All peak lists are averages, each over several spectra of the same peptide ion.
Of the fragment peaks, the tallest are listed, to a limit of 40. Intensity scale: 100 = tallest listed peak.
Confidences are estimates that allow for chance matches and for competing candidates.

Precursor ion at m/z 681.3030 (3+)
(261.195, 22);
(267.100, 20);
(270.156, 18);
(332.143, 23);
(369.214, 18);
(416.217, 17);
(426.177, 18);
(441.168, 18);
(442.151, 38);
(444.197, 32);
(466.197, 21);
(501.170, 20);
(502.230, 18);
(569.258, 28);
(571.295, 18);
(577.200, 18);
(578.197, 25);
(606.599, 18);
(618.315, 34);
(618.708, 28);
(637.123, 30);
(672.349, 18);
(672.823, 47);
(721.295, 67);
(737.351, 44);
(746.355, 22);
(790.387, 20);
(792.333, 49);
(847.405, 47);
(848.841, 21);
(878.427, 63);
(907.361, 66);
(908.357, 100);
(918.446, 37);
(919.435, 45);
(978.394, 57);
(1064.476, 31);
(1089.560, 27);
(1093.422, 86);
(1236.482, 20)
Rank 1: AAPAQEPAAAADADADAASDDK
How sure: 90%
Calculated mass: 2040.8872 Da
Explained intensity: 29%
Bond coverage: 6 of 21
Peak identities:
(261.195, 22) = unassigned;
(267.100, 20) = unassigned;
(270.156, 18) = unassigned;
(332.143, 23) = unassigned;
(369.214, 18) = unassigned;
(416.217, 17) = unassigned;
(426.177, 18) = unassigned;
(441.168, 18) = unassigned;
(442.151, 38) = unassigned;
(444.197, 32) = unassigned;
(466.197, 21) = unassigned;
(501.170, 20) = unassigned;
(502.230, 18) = unassigned;
(569.258, 28) = unassigned;
(571.295, 18) = unassigned;
(577.200, 18) = unassigned;
(578.197, 25) = unassigned;
(606.599, 18) = unassigned;
(618.315, 34) = unassigned;
(618.708, 28) = unassigned;
(637.123, 30) = unassigned;
(672.349, 18) = unassigned;
(672.823, 47) = unassigned;
(721.295, 67) = y7;
(737.351, 44) = unassigned;
(746.355, 22) = unassigned;
(790.387, 20) = unassigned;
(792.333, 49) = y8;
(847.405, 47) = unassigned;
(848.841, 21) = unassigned;
(878.427, 63) = b10;
(907.361, 66) = y9;
(908.357, 100) = unassigned;
(918.446, 37) = unassigned;
(919.435, 45) = unassigned;
(978.394, 57) = y10;
(1064.476, 31) = unassigned;
(1089.560, 27) = unassigned;
(1093.422, 86) = y11;
(1236.482, 20) = unassigned

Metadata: Source species: Zea mays. Precursor fragmentation: CID.